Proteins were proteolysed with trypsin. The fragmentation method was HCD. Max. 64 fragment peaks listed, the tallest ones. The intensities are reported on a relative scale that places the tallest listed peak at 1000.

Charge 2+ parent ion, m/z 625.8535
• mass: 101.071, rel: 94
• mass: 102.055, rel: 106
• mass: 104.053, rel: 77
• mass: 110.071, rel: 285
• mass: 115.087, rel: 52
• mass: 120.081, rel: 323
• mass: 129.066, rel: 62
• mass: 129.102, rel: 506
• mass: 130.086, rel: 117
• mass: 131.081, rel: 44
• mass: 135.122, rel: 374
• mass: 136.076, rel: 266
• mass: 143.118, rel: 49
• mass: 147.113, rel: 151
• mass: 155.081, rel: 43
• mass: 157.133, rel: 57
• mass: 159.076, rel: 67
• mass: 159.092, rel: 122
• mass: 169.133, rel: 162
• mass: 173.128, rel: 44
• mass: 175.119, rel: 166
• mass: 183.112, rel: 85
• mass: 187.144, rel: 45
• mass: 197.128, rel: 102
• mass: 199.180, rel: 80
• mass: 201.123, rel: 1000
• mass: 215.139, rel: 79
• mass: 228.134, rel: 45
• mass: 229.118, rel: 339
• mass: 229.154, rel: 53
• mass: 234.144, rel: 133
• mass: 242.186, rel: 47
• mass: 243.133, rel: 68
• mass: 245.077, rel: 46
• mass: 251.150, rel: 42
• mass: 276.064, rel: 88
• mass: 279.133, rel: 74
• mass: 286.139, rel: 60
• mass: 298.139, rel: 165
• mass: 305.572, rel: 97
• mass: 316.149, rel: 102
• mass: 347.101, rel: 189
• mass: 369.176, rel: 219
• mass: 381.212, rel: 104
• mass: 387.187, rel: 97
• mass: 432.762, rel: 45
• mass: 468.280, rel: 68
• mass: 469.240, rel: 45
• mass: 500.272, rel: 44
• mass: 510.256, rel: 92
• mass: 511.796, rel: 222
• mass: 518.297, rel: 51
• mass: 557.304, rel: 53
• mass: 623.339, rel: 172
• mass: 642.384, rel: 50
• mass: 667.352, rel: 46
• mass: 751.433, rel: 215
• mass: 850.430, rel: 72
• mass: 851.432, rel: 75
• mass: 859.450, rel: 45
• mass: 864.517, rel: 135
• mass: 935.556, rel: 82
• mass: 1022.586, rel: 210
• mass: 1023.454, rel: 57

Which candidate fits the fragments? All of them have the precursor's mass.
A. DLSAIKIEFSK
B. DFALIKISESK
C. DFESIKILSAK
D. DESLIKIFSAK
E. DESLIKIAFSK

DLSAIKIEFSK, listed as A.

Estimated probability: 99%
Peaks accounted for: 102.055 is imm(E), 120.081 is imm(F), 129.102 is y1-H2O, 130.086 is y1-NH3, 131.081 is internal SA-CO, 147.113 is y1, 159.076 is internal SA, 201.123 is a2, 215.139 is internal IE-CO, 229.118 is b2, 234.144 is y2, 242.186 is internal IK, 243.133 is internal IE, 298.139 is b3-H2O, 316.149 is b3, 369.176 is b4-H2O, 381.212 is y3, 387.187 is b4, 432.762 is y7++, 468.280 is y8++, 500.272 is b5, 510.256 is y4, 511.796 is y9++, 518.297 is internal KIEF, 623.339 is y5, 751.433 is y6, 864.517 is y7, 935.556 is y8, 1022.586 is y9